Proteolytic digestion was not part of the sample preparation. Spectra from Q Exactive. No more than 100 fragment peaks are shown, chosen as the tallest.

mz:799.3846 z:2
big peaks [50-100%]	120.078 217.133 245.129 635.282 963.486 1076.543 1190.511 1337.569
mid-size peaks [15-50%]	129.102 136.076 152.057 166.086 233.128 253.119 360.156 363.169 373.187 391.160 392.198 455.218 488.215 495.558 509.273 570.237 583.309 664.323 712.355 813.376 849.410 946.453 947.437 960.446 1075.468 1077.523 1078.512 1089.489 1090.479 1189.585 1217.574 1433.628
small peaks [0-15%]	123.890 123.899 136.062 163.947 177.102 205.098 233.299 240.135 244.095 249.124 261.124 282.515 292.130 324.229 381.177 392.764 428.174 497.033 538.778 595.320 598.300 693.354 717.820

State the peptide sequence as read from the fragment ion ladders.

A neutral mass of 1596.755 Da follows from the precursor at m/z 799.3846 with charge 2+.

From the C-terminus, the y series, with water plus one proton (19.018) as its origin:
y1 166.086: +147.068 = F
y2 253.119: +87.033 = S
y3 381.177: +128.058 = Q
y4 509.273: +128.096 = K
y? 963.486: +454.213 = an unread stretch
y? 1078.512: +115.026 = D
Taking the last y ion from MH+ leaves 519.25 = an unread stretch

b-ion ladder, read starting at the N-terminus, from a single proton (1.007):
b2 245.129: +244.122 = a gap that could be F + P, or L/I + M
b3 392.198: +147.069 = F
b5 635.282: +243.084 = a gap that could be D + Q, or E + N, or G + W
b? 960.446: +325.164 = an unread stretch
b? 1089.489: +129.043 = E
b? 1217.574: +128.085 = K
(MH+ - H2O) less the final b ion: 362.18 = an unread stretch

Across the two ladders, b 392.198 to the complement of y 1078.512: 128.06 = Q

These steps get as far as <244.122>FQD<325.164>EKQSF, leaving the gaps open.

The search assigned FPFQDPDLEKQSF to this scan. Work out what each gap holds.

244.122 Da is FP, whose residues add up to 244.121.
325.164 Da is PDL, whose residues add up to 325.164.
The whole peptide comes to 1596.746 Da, against 1596.755 measured.

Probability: 0.99
Peak labels:
* 166.086 = y1
* 253.119 = y2
* 381.177 = y3
* 509.273 = y4
* 963.486 = y8
* 1078.512 = y9
* 245.129 = b2
* 392.198 = b3
* 635.282 = b5
* 960.446 = b8
* 1089.489 = b9
* 1217.574 = b10
* 363.169 = y3-H2O
* 946.453 = y8-NH3
* 664.323 = b11-H2O(2+)
* 217.133 = a2
* 1189.585 = a10
* 244.095 = internal QD
* 373.187 = internal PFQ
* 391.160 = internal FQD
* 488.215 = internal PFQD
* 583.309 = internal PDLEK